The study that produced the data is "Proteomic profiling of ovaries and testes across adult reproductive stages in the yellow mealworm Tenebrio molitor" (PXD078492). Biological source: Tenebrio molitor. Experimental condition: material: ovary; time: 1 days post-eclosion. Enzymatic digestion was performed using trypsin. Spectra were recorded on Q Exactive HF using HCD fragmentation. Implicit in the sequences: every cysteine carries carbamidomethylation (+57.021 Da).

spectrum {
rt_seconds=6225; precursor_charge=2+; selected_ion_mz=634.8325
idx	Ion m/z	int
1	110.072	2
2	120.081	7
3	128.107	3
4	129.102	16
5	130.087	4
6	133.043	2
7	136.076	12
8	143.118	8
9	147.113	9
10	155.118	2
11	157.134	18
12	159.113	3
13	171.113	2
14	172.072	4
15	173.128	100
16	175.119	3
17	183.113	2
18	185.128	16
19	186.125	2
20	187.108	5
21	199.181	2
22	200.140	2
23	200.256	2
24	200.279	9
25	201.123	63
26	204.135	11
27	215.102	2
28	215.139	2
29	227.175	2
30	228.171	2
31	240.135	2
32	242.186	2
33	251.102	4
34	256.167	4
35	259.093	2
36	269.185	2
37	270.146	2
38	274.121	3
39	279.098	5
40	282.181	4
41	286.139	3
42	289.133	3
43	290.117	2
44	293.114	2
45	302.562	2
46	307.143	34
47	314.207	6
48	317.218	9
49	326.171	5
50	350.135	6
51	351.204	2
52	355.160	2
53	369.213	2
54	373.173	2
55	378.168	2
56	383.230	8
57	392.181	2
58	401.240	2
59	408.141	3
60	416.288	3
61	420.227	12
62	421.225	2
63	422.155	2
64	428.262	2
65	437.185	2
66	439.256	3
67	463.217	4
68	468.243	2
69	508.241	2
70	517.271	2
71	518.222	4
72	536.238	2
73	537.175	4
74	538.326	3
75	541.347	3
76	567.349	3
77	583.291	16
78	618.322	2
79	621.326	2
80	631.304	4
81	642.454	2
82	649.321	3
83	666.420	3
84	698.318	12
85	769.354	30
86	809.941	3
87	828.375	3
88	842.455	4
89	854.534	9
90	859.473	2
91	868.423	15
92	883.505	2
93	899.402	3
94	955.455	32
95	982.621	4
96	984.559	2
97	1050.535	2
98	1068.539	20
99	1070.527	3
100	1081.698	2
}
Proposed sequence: SILSVADYLCK
Match confidence: 99%
Modified residues: only the fixed ones
Calculated mass: 1267.6482 Da
Intensity explained: 68%
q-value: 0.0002
Measured neutral mass: 1267.650 Da
Stretches of unproven order: S1-I2
Identified fragments:
173.128	a2
201.123	b2
307.143	y2
955.455	y8
769.354	y6
1068.539	y9
129.102	y1-18
583.291	y4
868.423	y7
420.227	y3
136.076	Imm-Y
698.318	y5
147.113	y1
383.230	b4-18
143.118	internal VA-28
350.135	internal ADY
314.207	b3
279.098	internal DY
187.108	internal SV
251.102	internal DY-28
130.087	y1-17
463.217	internal ADYL
289.133	y2-18
286.139	internal VAD
159.113	internal SV-28
274.121	internal LC
199.181	internal IL-28
401.240	b4
183.113	b2-18
171.113	internal VA
133.043	Imm-C(cam)
392.181	internal DYL
373.173	internal SVAD
290.117	y2-17
437.185	internal YLC
1050.535	y9-18
227.175	internal IL